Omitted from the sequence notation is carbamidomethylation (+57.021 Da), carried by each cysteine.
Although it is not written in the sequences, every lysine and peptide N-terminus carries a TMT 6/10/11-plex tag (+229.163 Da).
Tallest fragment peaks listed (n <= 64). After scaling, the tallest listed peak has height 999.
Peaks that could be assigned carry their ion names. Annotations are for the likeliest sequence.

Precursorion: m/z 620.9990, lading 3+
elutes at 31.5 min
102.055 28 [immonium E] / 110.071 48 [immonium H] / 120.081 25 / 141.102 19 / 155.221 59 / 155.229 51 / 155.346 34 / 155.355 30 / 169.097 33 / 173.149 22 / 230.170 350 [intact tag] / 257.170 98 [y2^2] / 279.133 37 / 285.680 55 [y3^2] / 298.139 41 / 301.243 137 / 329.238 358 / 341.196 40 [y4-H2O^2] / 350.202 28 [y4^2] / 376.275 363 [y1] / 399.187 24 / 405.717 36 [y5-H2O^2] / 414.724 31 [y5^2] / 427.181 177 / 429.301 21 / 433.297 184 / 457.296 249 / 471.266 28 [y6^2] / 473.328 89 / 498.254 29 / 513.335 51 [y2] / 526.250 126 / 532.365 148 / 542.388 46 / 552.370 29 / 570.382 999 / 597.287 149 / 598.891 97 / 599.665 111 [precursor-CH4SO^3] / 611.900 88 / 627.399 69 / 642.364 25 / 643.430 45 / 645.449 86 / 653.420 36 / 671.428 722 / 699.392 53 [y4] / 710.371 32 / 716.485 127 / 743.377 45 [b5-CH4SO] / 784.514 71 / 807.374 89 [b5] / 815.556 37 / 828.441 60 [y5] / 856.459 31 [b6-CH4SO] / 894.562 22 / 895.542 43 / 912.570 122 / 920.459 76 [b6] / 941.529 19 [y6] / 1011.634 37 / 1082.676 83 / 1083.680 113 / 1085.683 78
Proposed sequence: DM(+15.99)VTDIIEEGHK
Confidence: almost certain
PTMs: oxidation on M2
Calculated mass: 1859.9705 Da
Error: +2.5 ppm
Cleavages seen: 7 of 11
Species: Oceanidesulfovibrio marinus
Neutral mass: 1859.975 Da
Probable co-eluting peptide: VQLTPPK, charge 2, m/z 620.91; its peaks: b2 457.30, y2 473.33, b3 570.38, b4 671.43, y5 784.51, y6 912.57

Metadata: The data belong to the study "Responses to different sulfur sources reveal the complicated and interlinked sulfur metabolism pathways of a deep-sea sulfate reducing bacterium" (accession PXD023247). The sample was prepared from Oceanidesulfovibrio marinus. Conditions of this sample: run type: fraction series; strain: CS1; material: cells. The protease here was trypsin. Note that the data were acquired on Q Exactive Plus with HCD fragmentation.